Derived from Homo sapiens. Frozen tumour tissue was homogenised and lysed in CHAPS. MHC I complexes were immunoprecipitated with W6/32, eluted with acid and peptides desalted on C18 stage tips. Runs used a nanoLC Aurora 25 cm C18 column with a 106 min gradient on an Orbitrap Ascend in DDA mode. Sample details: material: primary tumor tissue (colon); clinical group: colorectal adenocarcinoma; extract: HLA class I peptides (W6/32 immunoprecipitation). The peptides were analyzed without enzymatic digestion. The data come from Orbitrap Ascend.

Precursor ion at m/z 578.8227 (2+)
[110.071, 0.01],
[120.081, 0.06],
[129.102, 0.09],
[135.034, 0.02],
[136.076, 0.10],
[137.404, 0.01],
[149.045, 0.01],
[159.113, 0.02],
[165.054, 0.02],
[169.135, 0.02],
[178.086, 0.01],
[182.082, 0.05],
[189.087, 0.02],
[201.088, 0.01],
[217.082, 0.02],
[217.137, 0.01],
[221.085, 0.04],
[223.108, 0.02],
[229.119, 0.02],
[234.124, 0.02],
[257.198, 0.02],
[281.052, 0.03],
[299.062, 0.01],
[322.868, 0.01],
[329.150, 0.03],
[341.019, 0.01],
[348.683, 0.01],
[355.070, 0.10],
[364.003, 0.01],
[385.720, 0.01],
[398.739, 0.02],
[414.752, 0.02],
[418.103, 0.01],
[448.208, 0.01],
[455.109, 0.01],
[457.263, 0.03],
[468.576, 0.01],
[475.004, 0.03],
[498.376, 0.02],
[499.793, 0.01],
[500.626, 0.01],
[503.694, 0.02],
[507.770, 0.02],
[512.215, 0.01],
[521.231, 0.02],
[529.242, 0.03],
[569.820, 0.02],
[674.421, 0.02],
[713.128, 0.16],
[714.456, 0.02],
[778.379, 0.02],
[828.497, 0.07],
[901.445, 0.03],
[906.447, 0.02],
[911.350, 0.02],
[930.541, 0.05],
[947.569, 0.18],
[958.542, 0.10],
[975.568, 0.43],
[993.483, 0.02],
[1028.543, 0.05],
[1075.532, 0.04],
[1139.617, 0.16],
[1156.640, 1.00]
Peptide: KKKISENFY
Certainty: 99%
Modified residues: none
Molecular formula: C54H85N13O15
Observed mass: 1155.631 Da
Order not fixed by the main ion series: K3-I4, S5-E6
Marked peaks: Imm-F = 120.08 | Imm-Y = 136.08 | y1 = 182.08 | b2 = 257.20 | y2 = 329.15 | b7^2 = 414.75 | b4 = 498.38 | p-H2O^2 = 569.82 | b6 = 714.46 | b7 = 828.50 | a8 = 947.57 | b8-NH3 = 958.54 | b8 = 975.57 | y8 = 1028.54 | p = 1156.64